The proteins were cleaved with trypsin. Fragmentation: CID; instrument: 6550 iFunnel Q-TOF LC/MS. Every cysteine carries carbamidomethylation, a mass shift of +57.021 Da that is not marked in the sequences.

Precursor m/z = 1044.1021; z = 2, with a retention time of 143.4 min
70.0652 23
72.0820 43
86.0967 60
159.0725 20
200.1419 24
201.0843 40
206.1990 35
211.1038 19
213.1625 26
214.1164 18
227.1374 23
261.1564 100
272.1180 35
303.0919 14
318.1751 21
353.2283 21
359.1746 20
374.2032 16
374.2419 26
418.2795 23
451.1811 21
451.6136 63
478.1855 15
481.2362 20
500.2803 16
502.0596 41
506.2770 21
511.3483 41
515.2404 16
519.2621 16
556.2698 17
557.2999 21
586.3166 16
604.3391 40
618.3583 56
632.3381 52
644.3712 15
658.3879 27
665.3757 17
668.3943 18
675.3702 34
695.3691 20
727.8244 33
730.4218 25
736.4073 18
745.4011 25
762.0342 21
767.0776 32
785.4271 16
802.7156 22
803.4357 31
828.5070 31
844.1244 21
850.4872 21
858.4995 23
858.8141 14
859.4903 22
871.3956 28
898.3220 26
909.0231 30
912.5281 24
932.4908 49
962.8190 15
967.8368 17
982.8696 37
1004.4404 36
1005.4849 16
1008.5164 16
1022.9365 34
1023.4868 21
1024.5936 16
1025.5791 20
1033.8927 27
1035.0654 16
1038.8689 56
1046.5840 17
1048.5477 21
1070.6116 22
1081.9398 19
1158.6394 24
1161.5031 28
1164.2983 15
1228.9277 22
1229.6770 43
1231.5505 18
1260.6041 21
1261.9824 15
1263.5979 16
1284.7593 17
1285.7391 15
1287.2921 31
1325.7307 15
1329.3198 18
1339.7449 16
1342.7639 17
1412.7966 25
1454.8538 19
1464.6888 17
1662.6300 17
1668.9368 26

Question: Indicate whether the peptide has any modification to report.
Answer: Nope.

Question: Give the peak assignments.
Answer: 72.0820 [immonium V], 86.0967 [immonium L/I], 159.0725 [b2], 214.1164 [internal-GGV], 261.1564 [y2], 374.2419 [y3], 604.3391 [a7], 618.3583 [y5], 632.3381 [b7], 675.3702 [y6], 803.4357 [y8], 858.4995 [b9], 932.4908 [y9], 1024.5936 [b11-H2O], 1035.0654 [precursor-H2O++], 1158.6394 [y11], 1229.6770 [y12], 1284.7593 [b13], 1325.7307 [y13-NH3], 1342.7639 [y13], 1412.7966 [b15], 1668.9368 [y17]

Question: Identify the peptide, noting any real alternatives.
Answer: {"SALFGGVLLALIEGAGIMLNK": "99%"}

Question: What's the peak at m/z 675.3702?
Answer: Ion y6 is the peak at m/z 675.3702: the last 6 residues (GIMLNK), charge 1+.

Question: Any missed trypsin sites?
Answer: No.

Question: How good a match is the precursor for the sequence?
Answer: The theoretical value, m/z 1044.1003, yields a relative error of +1.7 ppm.